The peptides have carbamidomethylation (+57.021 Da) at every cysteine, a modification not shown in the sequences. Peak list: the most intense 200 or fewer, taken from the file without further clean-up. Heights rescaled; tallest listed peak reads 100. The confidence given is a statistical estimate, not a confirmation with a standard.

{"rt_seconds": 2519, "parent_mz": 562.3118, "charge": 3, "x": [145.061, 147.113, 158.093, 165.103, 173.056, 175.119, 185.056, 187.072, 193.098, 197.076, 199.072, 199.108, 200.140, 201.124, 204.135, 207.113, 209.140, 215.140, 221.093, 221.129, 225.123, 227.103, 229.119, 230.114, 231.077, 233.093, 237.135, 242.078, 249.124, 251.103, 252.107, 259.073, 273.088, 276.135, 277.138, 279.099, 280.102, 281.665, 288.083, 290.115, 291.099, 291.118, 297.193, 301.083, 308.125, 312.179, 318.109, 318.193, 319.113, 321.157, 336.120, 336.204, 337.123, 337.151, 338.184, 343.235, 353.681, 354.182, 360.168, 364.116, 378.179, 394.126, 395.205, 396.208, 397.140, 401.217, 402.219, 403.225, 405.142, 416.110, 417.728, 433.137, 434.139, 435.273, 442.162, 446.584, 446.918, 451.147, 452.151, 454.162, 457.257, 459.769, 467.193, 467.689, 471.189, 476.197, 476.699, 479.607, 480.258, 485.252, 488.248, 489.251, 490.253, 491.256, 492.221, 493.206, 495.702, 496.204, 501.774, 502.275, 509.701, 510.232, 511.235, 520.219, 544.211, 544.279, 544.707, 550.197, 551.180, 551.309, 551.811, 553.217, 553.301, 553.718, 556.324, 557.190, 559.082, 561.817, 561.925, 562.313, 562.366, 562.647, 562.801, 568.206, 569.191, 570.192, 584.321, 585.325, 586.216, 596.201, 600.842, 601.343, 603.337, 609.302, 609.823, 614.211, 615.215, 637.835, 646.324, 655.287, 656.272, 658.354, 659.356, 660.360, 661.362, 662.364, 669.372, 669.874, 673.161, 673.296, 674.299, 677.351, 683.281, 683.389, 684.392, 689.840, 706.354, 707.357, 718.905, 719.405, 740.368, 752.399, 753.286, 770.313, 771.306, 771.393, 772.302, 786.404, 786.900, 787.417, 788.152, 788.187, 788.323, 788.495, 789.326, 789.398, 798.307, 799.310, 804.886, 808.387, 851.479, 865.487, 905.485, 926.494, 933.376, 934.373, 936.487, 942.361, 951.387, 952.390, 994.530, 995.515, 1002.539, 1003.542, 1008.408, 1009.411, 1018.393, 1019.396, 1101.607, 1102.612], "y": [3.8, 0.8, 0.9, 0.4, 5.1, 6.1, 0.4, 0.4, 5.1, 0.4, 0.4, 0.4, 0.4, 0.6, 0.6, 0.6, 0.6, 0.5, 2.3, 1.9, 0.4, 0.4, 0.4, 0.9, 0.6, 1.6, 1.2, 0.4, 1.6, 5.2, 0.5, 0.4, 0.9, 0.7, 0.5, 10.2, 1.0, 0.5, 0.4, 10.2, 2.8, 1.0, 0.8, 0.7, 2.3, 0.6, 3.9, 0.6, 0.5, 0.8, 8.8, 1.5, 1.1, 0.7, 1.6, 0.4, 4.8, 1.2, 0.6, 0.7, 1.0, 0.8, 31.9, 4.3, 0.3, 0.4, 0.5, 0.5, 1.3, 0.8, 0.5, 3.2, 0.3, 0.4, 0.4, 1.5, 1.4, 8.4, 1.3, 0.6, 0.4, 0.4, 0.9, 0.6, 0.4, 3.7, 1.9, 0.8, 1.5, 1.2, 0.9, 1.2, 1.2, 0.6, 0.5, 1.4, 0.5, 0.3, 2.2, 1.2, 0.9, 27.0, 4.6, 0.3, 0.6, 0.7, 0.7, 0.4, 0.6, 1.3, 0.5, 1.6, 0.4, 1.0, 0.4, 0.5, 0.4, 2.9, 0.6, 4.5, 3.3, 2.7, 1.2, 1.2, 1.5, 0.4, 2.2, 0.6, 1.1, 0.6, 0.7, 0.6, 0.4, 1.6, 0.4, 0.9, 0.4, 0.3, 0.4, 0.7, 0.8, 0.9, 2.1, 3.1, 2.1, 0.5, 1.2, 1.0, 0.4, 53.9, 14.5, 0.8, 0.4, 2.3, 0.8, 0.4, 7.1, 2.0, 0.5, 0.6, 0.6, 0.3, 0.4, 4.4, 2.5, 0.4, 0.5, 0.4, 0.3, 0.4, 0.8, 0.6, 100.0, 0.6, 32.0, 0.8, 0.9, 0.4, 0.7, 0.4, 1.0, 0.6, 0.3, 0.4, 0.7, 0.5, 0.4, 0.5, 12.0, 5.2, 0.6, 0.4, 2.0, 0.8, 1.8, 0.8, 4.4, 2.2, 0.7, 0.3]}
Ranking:
* TFVHVVPAKPEGTFR, high
Formula: C79H121N21O20 | Calculated monoisotopic mass: 1683.9097 Da | Share of listed intensity explained: 12% | Cleavages seen: 11 of 14 | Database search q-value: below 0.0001 | Neutral mass: 1683.914 Da | Order taken from the database: T1-F2, G12-F14
Ions assigned: 175.119 y1, 480.258 y4, 609.302 y5, 706.354 y6, 353.681 y6++, 417.728 y7++, 905.485 y8, 1002.539 y9, 501.774 y9++, 1101.607 y10, 551.309 y10++, 600.842 y11++, 669.372 y12++, 446.584 y12+++, 718.905 y13++, 479.607 y13+++, 249.124 b2, 485.252 b4, 584.321 b5, 683.389 b6, 851.479 b8, 603.337 b11++, 158.093 y1-NH3, 221.129 a2, 457.257 a4, 556.324 a5, 562.313 p+++, 354.182 y6++ M+1, 446.918 y12+++ M+1, 502.275 y9++ M+1, 551.811 y10++ M+1, 562.647 p+++ M+1, 585.325 b5 M+1, 601.343 y11++ M+1, 669.874 y12++ M+1, 684.392 b6 M+1, 707.357 y6 M+1, 719.405 y13++ M+1, 1003.542 y9 M+1, 1102.612 y10 M+1
Probable second peptide in the scan: DGYDYDGYR, 2+, precursor 562.22. Ions: 173.056 b2, 336.120 b3, 338.184 y2, 395.205 y3, 451.147 b4, 510.232 y4, 614.211 b5, 673.296 y5, 788.323 y6, 951.387 y7, 1008.408 y8

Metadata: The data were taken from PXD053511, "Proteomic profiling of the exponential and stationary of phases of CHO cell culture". Derived from Cricetulus griseus. Cells treated briefly with cycloheximide, pelleted, RIPA lysis with sonication, semi-automated SP3 tryptic digestion; nano-LC C18 (50 cm PepMap) 140 min gradient, Orbitrap Eclipse positive-mode DDA with HCD, Orbitrap MS2. Conditions of this sample: strain: CHO-K1GS (non-antibody producing); material: cell pellet; medium: CD FortiCHO with 4 mM L-glutamine; treatment: cycloheximide before harvest; dose: 100 µg/ml for 5 min; time: 96 h (exponential phase). Proteins were cut into peptides with trypsin. Mass spectrometer: Orbitrap Eclipse. Fragmentation method: HCD.